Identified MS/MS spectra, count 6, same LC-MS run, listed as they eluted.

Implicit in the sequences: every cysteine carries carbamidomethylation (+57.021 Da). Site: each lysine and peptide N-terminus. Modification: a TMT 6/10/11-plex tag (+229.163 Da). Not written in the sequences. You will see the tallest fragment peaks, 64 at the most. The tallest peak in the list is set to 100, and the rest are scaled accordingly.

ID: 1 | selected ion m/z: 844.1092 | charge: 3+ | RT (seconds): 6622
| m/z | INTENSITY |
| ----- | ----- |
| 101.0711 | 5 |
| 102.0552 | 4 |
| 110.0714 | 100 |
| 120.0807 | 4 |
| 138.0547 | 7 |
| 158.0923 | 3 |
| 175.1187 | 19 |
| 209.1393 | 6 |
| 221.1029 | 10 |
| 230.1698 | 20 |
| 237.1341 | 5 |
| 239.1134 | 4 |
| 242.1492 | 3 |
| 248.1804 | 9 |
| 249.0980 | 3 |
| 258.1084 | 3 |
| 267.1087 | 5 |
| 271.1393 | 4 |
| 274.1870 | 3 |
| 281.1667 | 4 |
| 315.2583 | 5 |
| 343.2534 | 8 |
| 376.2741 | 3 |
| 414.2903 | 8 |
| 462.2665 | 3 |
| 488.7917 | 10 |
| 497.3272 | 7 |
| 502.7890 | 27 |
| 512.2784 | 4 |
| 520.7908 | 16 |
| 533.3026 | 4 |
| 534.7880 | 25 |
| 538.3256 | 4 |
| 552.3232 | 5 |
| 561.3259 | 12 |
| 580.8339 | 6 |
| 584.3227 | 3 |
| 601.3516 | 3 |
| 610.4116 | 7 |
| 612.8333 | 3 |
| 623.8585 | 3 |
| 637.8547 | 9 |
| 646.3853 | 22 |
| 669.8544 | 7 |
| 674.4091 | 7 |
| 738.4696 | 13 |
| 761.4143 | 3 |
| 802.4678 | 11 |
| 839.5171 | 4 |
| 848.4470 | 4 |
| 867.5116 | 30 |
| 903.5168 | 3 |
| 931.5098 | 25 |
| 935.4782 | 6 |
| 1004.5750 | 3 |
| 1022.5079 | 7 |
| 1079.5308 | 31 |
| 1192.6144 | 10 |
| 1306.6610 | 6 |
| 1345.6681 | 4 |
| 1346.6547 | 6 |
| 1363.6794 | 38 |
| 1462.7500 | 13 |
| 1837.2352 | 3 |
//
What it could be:
1) LAM[Oxidation]LQEHVGNLGSSSDLASTVR (confident)
Modified residues: oxidation on M3
Species: Mus musculus
Order not shown by the fragments: S19-T20
Peaks accounted for: 101.0711 is imm Q, 102.0552 is imm E, 110.0714 is imm H, 158.0923 is y1-NH3, 175.1187 is y1, 209.1393 is int HV-CO, 230.1698 is intact tag, 237.1341 is int HV, 239.1134 is int EH-CO, 242.1492 is int LQ, 249.0980 is int EH-H2O, 258.1084 is int QE, 267.1087 is int EH, 271.1393 is int VGN, 274.1870 is y2, 315.2583 is a1, 343.2534 is b1, 414.2903 is b2, 462.2665 is y4, 497.3272 is b3-CH4SO, 533.3026 is y5, 534.7880 is b7(2+), 561.3259 is b3, 584.3227 is b8(2+), 610.4116 is b4-CH4SO, 612.8333 is b9(2+), 646.3853 is y6, 669.8544 is b10(2+), 674.4091 is b4, 738.4696 is b5-CH4SO, 761.4143 is y7, 802.4678 is b5, 848.4470 is y8, 867.5116 is b6-CH4SO, 903.5168 is a6, 931.5098 is b6, 935.4782 is y9, 1004.5750 is b7-CH4SO, 1022.5079 is y10, 1079.5308 is y11, 1192.6144 is y12, 1306.6610 is y13, 1345.6681 is y14-H2O, 1346.6547 is y14-NH3, 1363.6794 is y14, 1462.7500 is y15

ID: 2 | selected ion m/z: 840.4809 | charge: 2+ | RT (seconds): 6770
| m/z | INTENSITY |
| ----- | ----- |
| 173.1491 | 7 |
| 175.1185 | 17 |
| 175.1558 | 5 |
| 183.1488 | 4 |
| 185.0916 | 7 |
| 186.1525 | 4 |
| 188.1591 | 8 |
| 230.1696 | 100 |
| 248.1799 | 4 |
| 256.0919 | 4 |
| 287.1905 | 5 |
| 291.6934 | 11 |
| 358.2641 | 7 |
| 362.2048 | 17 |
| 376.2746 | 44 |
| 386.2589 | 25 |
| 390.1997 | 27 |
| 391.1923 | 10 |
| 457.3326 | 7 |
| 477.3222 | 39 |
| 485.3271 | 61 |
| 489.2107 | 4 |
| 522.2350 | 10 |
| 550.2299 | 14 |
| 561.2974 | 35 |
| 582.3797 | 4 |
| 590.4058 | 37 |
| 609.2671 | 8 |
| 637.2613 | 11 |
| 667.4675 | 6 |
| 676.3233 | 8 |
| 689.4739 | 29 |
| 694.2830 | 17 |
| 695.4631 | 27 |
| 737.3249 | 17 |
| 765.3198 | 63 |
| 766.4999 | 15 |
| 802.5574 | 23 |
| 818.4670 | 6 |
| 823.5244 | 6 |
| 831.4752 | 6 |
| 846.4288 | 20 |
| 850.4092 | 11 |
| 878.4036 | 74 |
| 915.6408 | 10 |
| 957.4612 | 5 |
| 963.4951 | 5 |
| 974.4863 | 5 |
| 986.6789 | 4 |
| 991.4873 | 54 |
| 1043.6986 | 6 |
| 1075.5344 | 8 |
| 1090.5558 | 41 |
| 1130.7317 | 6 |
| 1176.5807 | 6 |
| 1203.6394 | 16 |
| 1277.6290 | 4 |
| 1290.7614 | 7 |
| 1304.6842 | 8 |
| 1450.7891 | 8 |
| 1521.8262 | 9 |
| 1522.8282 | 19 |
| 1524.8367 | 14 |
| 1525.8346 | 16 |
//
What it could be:
1) CCSGAIIVLTK (confident)
Modified residues: only the fixed ones
Species: Mus musculus
Order not shown by the fragments: none
Peaks accounted for: 230.1696 is intact tag, 358.2641 is y1-H2O, 362.2048 is a1, 376.2746 is y1, 390.1997 is b1, 477.3222 is y2, 485.3271 is y7-NH3(2+), 522.2350 is a2, 550.2299 is b2, 590.4058 is y3, 609.2671 is a3, 637.2613 is b3, 689.4739 is y4, 694.2830 is b4, 737.3249 is a5, 765.3198 is b5, 802.5574 is y5, 831.4752 is precursor-H2O(2+), 850.4092 is a6, 878.4036 is b6, 915.6408 is y6, 963.4951 is a7, 986.6789 is y7, 991.4873 is b7, 1043.6986 is y8, 1090.5558 is b8, 1130.7317 is y9, 1203.6394 is b9, 1290.7614 is y10, 1304.6842 is b10

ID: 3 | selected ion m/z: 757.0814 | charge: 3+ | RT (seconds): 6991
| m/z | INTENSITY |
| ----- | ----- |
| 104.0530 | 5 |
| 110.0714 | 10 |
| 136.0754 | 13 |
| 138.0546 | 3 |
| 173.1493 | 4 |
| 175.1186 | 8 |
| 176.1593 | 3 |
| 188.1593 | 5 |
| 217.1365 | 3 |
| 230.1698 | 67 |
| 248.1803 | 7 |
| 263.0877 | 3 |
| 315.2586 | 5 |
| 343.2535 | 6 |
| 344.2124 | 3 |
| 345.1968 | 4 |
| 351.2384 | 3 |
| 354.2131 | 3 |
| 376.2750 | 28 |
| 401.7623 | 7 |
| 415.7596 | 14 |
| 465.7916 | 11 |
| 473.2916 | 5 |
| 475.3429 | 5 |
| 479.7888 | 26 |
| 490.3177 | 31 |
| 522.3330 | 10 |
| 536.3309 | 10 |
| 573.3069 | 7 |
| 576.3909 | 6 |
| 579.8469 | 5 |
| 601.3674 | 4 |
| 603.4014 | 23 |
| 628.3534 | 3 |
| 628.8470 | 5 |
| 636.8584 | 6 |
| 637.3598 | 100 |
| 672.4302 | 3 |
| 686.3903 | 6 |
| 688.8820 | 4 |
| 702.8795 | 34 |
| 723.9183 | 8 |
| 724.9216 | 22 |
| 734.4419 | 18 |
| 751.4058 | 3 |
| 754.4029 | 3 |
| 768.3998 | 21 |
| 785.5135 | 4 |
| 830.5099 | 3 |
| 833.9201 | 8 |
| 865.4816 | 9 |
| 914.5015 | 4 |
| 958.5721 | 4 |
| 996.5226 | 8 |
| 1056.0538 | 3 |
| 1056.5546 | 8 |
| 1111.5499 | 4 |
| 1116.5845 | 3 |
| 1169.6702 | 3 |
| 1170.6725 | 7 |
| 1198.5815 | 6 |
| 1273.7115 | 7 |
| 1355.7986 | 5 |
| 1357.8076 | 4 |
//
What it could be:
1) NKEQLSDMMMINK (confident)
Modified residues: only the fixed ones
Species: Mus musculus
Order not shown by the fragments: none
Peaks accounted for: 104.0530 is imm M, 230.1698 is intact tag, 263.0877 is int MM, 344.2124 is b1, 351.2384 is b2(2+), 376.2750 is y1, 415.7596 is b3(2+), 473.2916 is y2-NH3, 479.7888 is b4(2+), 490.3177 is y2, 536.3309 is b5(2+), 579.8469 is b6(2+), 603.4014 is y3, 628.3534 is b7-H2O(2+), 628.8470 is b7-NH3(2+), 637.3598 is b7(2+), 702.8795 is b8(2+), 734.4419 is y4, 751.4058 is precursor-NH3(3+), 768.3998 is b9(2+), 830.5099 is b3, 833.9201 is b10(2+), 865.4816 is y5, 958.5721 is b4, 996.5226 is y6, 1111.5499 is y7, 1198.5815 is y8, 1273.7115 is b7

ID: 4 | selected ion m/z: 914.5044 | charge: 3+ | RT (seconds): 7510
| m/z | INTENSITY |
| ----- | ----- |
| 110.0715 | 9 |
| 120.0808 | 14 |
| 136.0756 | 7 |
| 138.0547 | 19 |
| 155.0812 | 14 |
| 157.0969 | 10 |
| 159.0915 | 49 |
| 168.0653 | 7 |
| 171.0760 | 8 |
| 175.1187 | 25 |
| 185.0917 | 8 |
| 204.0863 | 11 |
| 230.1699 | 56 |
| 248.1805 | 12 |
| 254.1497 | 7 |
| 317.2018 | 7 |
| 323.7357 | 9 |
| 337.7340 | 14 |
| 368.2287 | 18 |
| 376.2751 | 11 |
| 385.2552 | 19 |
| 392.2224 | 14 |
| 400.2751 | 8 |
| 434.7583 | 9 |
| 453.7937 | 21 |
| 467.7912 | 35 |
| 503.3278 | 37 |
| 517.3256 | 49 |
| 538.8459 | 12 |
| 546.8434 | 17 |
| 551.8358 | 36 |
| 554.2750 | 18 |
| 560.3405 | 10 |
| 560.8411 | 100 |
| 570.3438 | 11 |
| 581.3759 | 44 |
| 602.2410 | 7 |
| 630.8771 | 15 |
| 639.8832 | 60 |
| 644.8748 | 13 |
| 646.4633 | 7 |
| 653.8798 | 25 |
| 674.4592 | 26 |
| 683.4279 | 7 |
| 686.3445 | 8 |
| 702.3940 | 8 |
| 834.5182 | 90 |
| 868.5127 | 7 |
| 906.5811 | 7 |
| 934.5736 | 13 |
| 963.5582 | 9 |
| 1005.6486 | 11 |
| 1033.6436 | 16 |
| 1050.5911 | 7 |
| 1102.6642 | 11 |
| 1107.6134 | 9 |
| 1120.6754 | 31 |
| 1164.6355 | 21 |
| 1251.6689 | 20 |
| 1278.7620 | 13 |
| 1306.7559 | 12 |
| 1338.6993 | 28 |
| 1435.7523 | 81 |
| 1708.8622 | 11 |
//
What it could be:
1) SKPYVSWPSSGGSEPGVPVPLR (confident)
Modified residues: only the fixed ones
Species: Mus musculus
Order not shown by the fragments: P3-Y4, P15-V17, P18-V19, P20-L21
Peaks accounted for: 136.0756 is imm Y, 155.0812 is int PG, 157.0969 is int GV, 159.0915 is imm W, 175.1187 is y1, 185.0917 is int PS, 230.1699 is intact tag, 254.1497 is int PGV, 317.2018 is b1, 337.7340 is b2(2+), 368.2287 is y3-NH3, 385.2552 is y3, 467.7912 is b4(2+), 517.3256 is b5(2+), 551.8358 is b6-H2O(2+), 560.8411 is b6(2+), 581.3759 is y5, 644.8748 is b7-H2O(2+), 646.4633 is a2, 653.8798 is b7(2+), 674.4592 is b2, 834.5182 is y8, 906.5811 is a4, 934.5736 is b4, 963.5582 is y9, 1005.6486 is a5, 1033.6436 is b5, 1050.5911 is y10, 1102.6642 is b6-H2O, 1107.6134 is y11, 1120.6754 is b6, 1164.6355 is y12, 1251.6689 is y13, 1278.7620 is a7, 1306.7559 is b7, 1338.6993 is y14, 1435.7523 is y15, 1708.8622 is y17

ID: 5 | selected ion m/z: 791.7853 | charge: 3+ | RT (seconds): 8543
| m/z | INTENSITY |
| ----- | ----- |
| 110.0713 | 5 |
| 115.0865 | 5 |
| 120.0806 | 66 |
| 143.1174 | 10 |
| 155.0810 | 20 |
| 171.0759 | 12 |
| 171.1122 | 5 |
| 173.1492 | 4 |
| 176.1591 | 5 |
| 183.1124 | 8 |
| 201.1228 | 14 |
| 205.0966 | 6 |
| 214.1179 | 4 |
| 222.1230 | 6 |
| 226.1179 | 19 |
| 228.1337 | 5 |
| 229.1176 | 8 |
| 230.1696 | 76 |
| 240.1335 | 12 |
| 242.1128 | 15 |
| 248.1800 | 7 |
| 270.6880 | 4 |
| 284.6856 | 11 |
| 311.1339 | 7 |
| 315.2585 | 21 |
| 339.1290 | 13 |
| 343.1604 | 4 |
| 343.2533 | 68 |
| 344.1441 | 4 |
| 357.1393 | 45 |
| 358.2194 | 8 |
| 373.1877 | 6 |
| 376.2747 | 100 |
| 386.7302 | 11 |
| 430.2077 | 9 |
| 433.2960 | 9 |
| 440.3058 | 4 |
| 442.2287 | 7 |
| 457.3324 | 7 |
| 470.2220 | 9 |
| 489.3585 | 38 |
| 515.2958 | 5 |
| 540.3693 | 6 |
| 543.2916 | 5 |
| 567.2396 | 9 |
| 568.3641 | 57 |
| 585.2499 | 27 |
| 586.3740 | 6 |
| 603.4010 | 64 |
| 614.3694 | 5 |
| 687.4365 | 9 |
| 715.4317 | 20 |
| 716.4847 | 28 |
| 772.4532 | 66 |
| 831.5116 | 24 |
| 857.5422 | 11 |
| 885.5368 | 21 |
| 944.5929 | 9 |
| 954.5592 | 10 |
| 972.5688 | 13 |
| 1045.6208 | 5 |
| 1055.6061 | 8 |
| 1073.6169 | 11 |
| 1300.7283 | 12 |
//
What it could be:
1) LPQFGISTPGSDLDINIK (confident)
Modified residues: only the fixed ones
Species: Mus musculus
Order not shown by the fragments: P9-D12
Peaks accounted for: 120.0806 is imm F, 143.1174 is int GI-CO, 155.0810 is int PG, 171.1122 is int GI, 183.1124 is int IS-H2O, 201.1228 is int IS, 205.0966 is int FG, 226.1179 is int PQ, 228.1337 is int IN, 229.1176 is int DL, 230.1696 is intact tag, 242.1128 is int PGS, 315.2585 is a1, 343.1604 is int DIN, 343.2533 is b1, 344.1441 is int DLD, 357.1393 is int PGSD, 373.1877 is int PQF, 376.2747 is y1, 430.2077 is int PQFG, 440.3058 is b2, 470.2220 is int PGSDL, 489.3585 is y2, 540.3693 is a3, 543.2916 is int PQFGI, 568.3641 is b3, 585.2499 is int PGSDLD, 586.3740 is y3-NH3, 603.4010 is y3, 687.4365 is a4, 715.4317 is b4, 716.4847 is y4, 772.4532 is b5, 831.5116 is y5, 857.5422 is a6, 885.5368 is b6, 944.5929 is y6, 954.5592 is b7-H2O, 972.5688 is b7, 1045.6208 is a8, 1055.6061 is b8-H2O, 1073.6169 is b8, 1300.7283 is y10

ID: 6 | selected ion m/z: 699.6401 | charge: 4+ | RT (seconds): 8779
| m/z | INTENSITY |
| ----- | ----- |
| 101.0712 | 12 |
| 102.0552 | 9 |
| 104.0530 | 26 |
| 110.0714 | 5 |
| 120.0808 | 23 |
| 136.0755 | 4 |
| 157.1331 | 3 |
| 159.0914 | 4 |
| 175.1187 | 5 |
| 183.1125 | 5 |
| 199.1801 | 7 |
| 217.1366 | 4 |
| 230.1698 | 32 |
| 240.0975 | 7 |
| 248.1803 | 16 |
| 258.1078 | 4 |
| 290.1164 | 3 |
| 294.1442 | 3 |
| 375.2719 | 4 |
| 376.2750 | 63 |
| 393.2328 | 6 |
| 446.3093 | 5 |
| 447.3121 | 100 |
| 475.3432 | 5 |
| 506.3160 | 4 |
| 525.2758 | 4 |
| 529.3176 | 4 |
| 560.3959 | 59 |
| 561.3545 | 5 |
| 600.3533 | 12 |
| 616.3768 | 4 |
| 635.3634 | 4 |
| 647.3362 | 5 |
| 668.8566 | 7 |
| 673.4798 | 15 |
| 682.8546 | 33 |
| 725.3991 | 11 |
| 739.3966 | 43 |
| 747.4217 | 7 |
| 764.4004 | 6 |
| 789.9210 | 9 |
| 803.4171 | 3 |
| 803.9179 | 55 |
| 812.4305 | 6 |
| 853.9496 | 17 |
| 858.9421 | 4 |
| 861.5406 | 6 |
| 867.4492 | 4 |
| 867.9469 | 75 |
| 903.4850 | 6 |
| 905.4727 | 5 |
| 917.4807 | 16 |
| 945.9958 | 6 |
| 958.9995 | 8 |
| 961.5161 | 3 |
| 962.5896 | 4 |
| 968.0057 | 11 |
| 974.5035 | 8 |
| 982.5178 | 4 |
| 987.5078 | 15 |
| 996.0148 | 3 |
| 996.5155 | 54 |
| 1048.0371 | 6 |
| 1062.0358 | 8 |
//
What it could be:
1) YLEEERPFAIEQVTGMLLAK (confident)
Modified residues: only the fixed ones
Species: Mus musculus
Order not shown by the fragments: E5-R6, P7-F8
Peaks accounted for: 101.0712 is imm Q, 102.0552 is imm E, 104.0530 is imm M, 120.0808 is imm F, 136.0755 is imm Y, 230.1698 is intact tag, 240.0975 is int EQ-H2O, 258.1078 is int EQ, 290.1164 is int TGM, 376.2750 is y1, 393.2328 is b1, 447.3121 is y2, 506.3160 is b2, 525.2758 is b6(2+), 560.3959 is y3, 635.3634 is b3, 647.3362 is b8(2+), 673.4798 is y4, 682.8546 is b9(2+), 739.3966 is b10(2+), 764.4004 is b4, 803.9179 is b11(2+), 858.9421 is b12-H2O(2+), 861.5406 is y6, 867.9469 is b12(2+), 917.4807 is b13(2+), 958.9995 is b14-H2O(2+), 962.5896 is y7, 968.0057 is b14(2+), 987.5078 is b15-H2O(2+), 996.5155 is b15(2+), 1062.0358 is b16(2+)

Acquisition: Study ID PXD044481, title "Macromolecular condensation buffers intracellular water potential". The sample was prepared from Mus musculus. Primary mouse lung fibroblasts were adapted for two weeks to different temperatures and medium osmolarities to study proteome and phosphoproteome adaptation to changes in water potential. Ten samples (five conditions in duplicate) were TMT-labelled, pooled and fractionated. The sample: material: primary lung fibroblasts; tmt channels: control, hypoosmotic, hyperosmotic, low temperature, high temperature (duplicates) mixed in one run. Protein cleavage by trypsin. Instrument: Q Exactive (fragmentation by HCD).